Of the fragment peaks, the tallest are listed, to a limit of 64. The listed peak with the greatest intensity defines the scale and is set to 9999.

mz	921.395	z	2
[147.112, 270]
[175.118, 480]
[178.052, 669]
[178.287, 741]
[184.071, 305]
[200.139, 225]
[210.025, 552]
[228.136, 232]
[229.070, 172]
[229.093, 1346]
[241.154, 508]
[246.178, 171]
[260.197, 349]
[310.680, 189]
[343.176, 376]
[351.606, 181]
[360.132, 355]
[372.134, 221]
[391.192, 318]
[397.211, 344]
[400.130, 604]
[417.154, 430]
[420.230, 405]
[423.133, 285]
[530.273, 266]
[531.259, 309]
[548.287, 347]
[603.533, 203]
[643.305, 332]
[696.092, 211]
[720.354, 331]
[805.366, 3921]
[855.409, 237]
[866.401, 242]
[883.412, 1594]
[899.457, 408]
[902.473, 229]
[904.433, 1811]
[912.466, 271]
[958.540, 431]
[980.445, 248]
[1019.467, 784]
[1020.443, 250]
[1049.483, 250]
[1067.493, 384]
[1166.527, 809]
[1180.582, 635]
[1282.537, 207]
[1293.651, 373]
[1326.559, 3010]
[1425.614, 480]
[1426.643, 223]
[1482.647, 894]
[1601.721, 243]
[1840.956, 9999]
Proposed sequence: [Carbamidomethyl]-GNMGVC[Carbamidomethyl]FDVPTSESER
Confidence in the match: 70%
Precursor neutral mass: 1840.775 Da
What each peak is: 175.118 is y1, 391.192 is y3, 805.366 is y7, 904.433 is y8, 1019.467 is y9, 1166.527 is y10, 1326.559 is y11, 1482.647 is y13, 229.093 is b2, 360.132 is b3, 417.154 is b4, 400.130 is b4-NH3, 423.133 is int(C[Carbamidomethyl]FD)

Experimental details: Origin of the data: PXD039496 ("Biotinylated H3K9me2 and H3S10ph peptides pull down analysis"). This one is from Mus musculus. Conditions of this sample: strain: EGFP-SSC cell line; material: spermatogonial stem cell lysate; treatment: H3S10ph peptide bait; time: 48 h differentiation co-culture; extract: biotin-streptavidin peptide pull-down, on-bead digest. Proteins were digested with trypsin. Acquisition instrument: Orbitrap Fusion Lumos. Fragment peaks have been charge-reduced to 1+ wherever their charge could be determined.